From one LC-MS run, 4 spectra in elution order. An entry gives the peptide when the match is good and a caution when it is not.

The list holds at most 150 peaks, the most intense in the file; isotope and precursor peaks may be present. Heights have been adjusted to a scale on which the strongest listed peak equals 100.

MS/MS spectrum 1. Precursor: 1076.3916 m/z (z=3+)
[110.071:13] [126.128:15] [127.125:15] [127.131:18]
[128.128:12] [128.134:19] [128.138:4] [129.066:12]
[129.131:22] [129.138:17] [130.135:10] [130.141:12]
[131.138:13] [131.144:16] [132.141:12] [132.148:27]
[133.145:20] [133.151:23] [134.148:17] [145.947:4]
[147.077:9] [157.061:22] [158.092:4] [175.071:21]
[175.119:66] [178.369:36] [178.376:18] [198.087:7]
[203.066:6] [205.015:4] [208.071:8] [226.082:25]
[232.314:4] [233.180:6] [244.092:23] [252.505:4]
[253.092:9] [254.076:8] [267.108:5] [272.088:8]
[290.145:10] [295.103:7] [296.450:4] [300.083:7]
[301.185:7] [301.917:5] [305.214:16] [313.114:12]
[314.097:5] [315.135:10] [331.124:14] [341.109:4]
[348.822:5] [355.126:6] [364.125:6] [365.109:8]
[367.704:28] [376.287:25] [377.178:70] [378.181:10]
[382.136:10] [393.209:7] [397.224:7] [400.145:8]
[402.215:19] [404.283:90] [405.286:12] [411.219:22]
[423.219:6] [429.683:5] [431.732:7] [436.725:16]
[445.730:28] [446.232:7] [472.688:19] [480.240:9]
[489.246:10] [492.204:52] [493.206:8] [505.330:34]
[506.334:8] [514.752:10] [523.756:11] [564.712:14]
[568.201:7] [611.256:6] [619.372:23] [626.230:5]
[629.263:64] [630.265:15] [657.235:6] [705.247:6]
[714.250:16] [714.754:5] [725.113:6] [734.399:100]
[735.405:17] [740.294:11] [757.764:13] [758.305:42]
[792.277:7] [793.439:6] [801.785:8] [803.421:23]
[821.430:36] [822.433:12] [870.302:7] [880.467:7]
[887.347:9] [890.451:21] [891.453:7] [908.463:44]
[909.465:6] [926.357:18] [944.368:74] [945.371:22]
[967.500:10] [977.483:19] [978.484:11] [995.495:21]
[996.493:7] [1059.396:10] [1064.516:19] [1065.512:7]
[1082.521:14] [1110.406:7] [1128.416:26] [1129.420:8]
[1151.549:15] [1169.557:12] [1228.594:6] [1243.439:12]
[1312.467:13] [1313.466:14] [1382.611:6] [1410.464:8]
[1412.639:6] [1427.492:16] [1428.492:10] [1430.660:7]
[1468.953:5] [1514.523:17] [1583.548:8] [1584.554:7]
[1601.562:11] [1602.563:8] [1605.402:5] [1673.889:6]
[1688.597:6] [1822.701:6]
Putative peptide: (tmtpro)-VTNDSSSSSSSSSSDS(ph)DS(ph)DGEEHDSDR [fair] / (tmtpro)-VTNDSSSSSSSSSS(ph)DSDS(ph)DGEEHDSDR [speculative]
Precursor neutral mass: 3226.153 Da
Labelled peaks for the leading candidate:
175.12 y1
290.15 y2
377.18 y3
492.20 y4
629.26 y5
315.14 y5++
758.31 y6
887.35 y7
944.37 y8
472.69 y8++
1059.40 y9
404.28 b1
505.33 b2
619.37 b3
734.40 b4
821.43 b5
908.46 b6
995.50 b7
1082.52 b8
1169.56 b9
1430.66 b12
158.09 y1-NH3
611.26 y5-H2O
740.29 y6-H2O
926.36 y8-H2O
1128.42 y10-H3PO4
564.71 y10-H3PO4++
1243.44 y11-H3PO4
803.42 b5-H2O
890.45 b6-H2O
977.48 b7-H2O
1064.52 b8-H2O
1151.55 b9-H2O
1412.64 b12-H2O
376.29 a1
793.44 a5
880.47 a6
967.50 a7
147.08 internal-SS-CO
157.06 internal-SS-H2O
175.07 internal-SS
203.07 internal-DS
253.09 internal-HD
267.11 internal-EH
313.11 internal-TND-H2O
331.12 internal-TND
364.13 internal-EHD-H2O
382.14 internal-EHD
110.07 imm(H)
305.21 whole tag
126.13 tag reporter
127.13 tag reporter
127.13 tag reporter
128.13 tag reporter
128.13 tag reporter
128.14 tag reporter
129.13 tag reporter
129.14 tag reporter
130.14 tag reporter
130.14 tag reporter
131.14 tag reporter
131.14 tag reporter
132.14 tag reporter
132.15 tag reporter
133.15 tag reporter
133.15 tag reporter
134.15 tag reporter
378.18 y3 iso1
405.29 b1 iso1
493.21 y4 iso1
506.33 b2 iso1
630.27 y5 iso1
735.41 b4 iso1
822.43 b5 iso1
891.45 b6-H2O iso1
909.47 b6 iso1
945.37 y8 iso1
978.48 b7-H2O iso1
996.49 b7 iso1
1065.51 b8-H2O iso1
1129.42 y10-H3PO4 iso1

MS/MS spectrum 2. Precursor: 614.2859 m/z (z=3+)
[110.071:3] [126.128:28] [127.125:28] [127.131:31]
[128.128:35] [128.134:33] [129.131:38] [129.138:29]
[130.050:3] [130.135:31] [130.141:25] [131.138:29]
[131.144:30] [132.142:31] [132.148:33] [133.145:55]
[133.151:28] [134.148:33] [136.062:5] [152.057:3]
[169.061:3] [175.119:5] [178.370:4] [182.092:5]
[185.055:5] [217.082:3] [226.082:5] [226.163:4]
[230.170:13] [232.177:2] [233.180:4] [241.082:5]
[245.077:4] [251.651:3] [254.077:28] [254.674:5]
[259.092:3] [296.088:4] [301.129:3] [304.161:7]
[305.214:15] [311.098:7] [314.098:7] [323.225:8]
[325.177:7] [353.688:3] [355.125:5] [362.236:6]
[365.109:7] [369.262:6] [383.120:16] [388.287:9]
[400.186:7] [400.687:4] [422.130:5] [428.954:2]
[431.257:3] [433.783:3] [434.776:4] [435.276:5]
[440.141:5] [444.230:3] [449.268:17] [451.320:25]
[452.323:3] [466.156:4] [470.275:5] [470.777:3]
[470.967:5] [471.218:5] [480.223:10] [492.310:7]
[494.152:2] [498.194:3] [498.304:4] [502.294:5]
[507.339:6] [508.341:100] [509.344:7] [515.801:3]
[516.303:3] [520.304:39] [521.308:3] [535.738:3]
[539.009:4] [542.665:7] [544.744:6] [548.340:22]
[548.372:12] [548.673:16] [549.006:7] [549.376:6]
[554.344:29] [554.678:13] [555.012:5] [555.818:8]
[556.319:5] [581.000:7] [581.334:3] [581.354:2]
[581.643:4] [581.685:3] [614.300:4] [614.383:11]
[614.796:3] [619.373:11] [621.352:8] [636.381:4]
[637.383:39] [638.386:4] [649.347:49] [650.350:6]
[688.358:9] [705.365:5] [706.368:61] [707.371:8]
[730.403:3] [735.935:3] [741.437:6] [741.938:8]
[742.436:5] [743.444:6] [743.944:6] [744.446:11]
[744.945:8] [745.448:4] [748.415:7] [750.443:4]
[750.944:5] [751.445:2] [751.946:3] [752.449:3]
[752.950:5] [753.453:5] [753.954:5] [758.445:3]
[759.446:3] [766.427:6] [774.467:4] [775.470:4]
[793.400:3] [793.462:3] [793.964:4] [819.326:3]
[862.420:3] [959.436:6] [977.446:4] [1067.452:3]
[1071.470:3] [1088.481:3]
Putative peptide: (tmtpro)-GSAEGSS(ph)DEEGK(tmtpro) [good]
Mass error: -1.4 ppm; Precursor neutral mass: 1839.836 Da
Labelled peaks:
451.32 y1
226.16 y1++
508.34 y2
254.67 y2++
637.38 y3
766.43 y4
362.24 b1
449.27 b2
520.30 b3
649.35 b4
706.37 b5
793.40 b6
619.37 y3-H2O
748.42 y4-H2O
431.26 b2-H2O
502.29 b3-H2O
688.36 b5-H2O
862.42 b7-H3PO4
977.45 b8-H3PO4
492.31 a3
621.35 a4
217.08 internal-DE-CO
241.08 internal-EE-H2O
245.08 internal-DE
259.09 internal-EE
305.21 whole tag
126.13 tag reporter
127.13 tag reporter
127.13 tag reporter
128.13 tag reporter
128.13 tag reporter
129.13 tag reporter
129.14 tag reporter
130.14 tag reporter
130.14 tag reporter
131.14 tag reporter
131.14 tag reporter
132.14 tag reporter
132.15 tag reporter
133.15 tag reporter
133.15 tag reporter
134.15 tag reporter
452.32 y1 iso1
509.34 y2 iso1
521.31 b3 iso1
638.39 y3 iso1
650.35 b4 iso1
707.37 b5 iso1

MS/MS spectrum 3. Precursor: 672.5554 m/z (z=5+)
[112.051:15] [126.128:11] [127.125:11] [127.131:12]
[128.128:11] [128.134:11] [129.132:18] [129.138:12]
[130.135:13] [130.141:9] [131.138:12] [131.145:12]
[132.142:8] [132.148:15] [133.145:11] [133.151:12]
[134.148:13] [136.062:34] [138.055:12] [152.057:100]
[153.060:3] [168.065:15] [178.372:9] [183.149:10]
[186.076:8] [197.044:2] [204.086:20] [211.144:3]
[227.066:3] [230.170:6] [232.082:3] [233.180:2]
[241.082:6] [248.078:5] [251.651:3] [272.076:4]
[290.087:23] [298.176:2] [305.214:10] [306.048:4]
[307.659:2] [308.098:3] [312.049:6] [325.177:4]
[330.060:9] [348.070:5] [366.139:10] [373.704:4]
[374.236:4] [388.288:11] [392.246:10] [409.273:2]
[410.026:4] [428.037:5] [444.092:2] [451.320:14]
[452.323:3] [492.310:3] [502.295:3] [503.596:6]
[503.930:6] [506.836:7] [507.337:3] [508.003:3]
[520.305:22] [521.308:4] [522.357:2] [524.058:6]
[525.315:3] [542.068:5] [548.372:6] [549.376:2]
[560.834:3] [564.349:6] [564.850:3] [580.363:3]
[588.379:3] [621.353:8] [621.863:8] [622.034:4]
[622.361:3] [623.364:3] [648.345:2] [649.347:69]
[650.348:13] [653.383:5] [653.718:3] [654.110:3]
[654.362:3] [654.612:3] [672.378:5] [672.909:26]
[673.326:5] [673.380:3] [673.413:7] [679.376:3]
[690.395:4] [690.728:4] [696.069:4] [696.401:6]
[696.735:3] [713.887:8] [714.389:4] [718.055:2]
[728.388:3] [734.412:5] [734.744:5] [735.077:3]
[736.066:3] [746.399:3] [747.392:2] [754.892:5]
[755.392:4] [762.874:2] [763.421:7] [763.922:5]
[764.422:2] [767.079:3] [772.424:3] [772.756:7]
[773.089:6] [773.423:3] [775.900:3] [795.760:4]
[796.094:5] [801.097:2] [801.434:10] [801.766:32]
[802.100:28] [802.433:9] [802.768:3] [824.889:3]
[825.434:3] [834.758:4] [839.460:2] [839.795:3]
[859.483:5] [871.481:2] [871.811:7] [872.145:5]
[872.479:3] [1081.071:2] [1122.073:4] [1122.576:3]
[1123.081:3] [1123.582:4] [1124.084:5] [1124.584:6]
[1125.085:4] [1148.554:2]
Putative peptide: (tmtpro)-SQEPISNDQK(tmtpro)VS(ph)DDDK(tmtpro)EK(tmtpro) [firm]
Mass error: -1.2 ppm; Precursor neutral mass: 3357.741 Da
Labelled peaks:
451.32 y1
580.36 y2
506.84 y3++
564.35 y4++
621.86 y5++
679.38 y6++
762.87 y7++
767.08 y11+++
392.25 b1
520.31 b2
649.35 b3
746.40 b4
859.48 b5
713.89 y7-H3PO4++
763.42 y8-H3PO4++
502.30 b2-H2O
728.39 b4-H2O
492.31 a2
621.35 a3
298.18 internal-PIS
305.21 whole tag
126.13 tag reporter
127.13 tag reporter
127.13 tag reporter
128.13 tag reporter
128.13 tag reporter
129.13 tag reporter
129.14 tag reporter
130.14 tag reporter
130.14 tag reporter
131.14 tag reporter
131.15 tag reporter
132.14 tag reporter
132.15 tag reporter
133.15 tag reporter
133.15 tag reporter
134.15 tag reporter
452.32 y1 iso1
507.34 y3++ iso1
521.31 b2 iso1
564.85 y4++ iso1
622.36 y5++ iso1
650.35 b3 iso1
714.39 y7-H3PO4++ iso1
763.92 y8-H3PO4++ iso1
764.42 y8-H3PO4++ iso2

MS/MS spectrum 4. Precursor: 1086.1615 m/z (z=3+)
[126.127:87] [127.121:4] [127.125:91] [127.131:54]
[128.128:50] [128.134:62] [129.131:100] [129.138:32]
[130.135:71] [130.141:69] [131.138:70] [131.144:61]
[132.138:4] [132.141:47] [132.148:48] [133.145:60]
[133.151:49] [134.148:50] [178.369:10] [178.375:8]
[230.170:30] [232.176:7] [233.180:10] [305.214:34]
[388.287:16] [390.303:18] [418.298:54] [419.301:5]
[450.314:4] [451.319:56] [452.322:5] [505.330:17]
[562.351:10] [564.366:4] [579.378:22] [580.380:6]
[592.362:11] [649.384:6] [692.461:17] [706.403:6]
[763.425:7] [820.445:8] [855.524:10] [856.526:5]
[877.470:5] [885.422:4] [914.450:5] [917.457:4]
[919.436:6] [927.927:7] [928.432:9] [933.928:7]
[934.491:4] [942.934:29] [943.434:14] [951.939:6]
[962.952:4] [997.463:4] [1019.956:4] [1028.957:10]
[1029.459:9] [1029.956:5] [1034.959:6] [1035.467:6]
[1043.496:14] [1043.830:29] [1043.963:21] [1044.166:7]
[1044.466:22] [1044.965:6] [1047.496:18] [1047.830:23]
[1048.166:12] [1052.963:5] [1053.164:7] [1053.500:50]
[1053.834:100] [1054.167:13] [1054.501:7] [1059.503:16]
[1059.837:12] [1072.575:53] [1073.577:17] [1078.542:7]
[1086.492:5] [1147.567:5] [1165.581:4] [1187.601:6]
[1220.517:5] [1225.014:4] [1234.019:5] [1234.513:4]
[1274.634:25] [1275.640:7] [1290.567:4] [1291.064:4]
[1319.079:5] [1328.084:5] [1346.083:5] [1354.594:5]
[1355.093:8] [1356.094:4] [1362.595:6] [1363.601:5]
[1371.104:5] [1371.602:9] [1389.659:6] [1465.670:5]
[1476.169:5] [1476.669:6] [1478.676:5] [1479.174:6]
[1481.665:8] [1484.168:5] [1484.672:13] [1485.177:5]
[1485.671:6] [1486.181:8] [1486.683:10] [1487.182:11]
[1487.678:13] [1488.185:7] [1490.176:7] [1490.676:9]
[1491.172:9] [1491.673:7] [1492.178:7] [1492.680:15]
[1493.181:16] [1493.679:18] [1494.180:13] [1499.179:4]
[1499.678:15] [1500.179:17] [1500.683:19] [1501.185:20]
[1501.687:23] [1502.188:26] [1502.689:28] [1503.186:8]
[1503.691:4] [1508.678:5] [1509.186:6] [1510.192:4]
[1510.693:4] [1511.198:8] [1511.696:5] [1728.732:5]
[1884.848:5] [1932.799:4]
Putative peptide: (tmtpro)-LSSGGGGGGGSSS(ph)SRYEDSDGC(cam)YLQK(tmtpro) [tentative] / (tmtpro)-LSSGGGGGGGSSSS(ph)RYEDSDGC(cam)YLQK(tmtpro) [tentative]
Precursor neutral mass: 3255.463 Da
Labelled peaks for the leading candidate:
451.32 y1
579.38 y2
692.46 y3
855.52 y4
1072.58 y6
1187.60 y7
1274.63 y8
1389.66 y9
919.44 y12++
962.95 y13++
418.30 b1
505.33 b2
592.36 b3
649.38 b4
706.40 b5
763.43 b6
820.45 b7
877.47 b8
934.49 b9
1078.54 b11
1165.58 b12
562.35 y2-NH3
997.46 y14-H3PO4++
1371.10 y25-H3PO4++
1147.57 b12-H2O
885.42 b17-H3PO4++
1884.85 b18-H3PO4
942.93 b18-H3PO4++
1043.96 b20-H3PO4++
1234.02 b23-H3PO4++
1290.57 b24-H3PO4++
1354.59 b25-H3PO4++
390.30 a1
564.37 a3
1053.50 p-H3PO4+++
305.21 whole tag
126.13 tag reporter
127.12 tag reporter
127.13 tag reporter
127.13 tag reporter
128.13 tag reporter
128.13 tag reporter
129.13 tag reporter
129.14 tag reporter
130.14 tag reporter
130.14 tag reporter
131.14 tag reporter
131.14 tag reporter
132.14 tag reporter
132.14 tag reporter
132.15 tag reporter
133.15 tag reporter
133.15 tag reporter
134.15 tag reporter
419.30 b1 iso1
452.32 y1 iso1
580.38 y2 iso1
856.53 y4 iso1
943.43 b18-H3PO4++ iso1
1044.47 b20-H3PO4++ iso1
1044.97 b20-H3PO4++ iso2
1053.83 p-H3PO4+++ iso1
1054.17 p-H3PO4+++ iso2
1054.50 p-H3PO4+++ iso3
1073.58 y6 iso1
1234.51 b23-H3PO4++ iso1
1275.64 y8 iso1
1291.06 b24-H3PO4++ iso1
1355.09 b25-H3PO4++ iso1
1371.60 y25-H3PO4++ iso1

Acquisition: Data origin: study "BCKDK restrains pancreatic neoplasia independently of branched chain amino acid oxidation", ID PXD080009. Species: Mus musculus. Recorded for this sample: material: pancreas tissue; extract: phosphopeptide enrichment (Fe-NTA). Protease: trypsin. Spectra were recorded on Orbitrap Fusion Lumos using HCD fragmentation.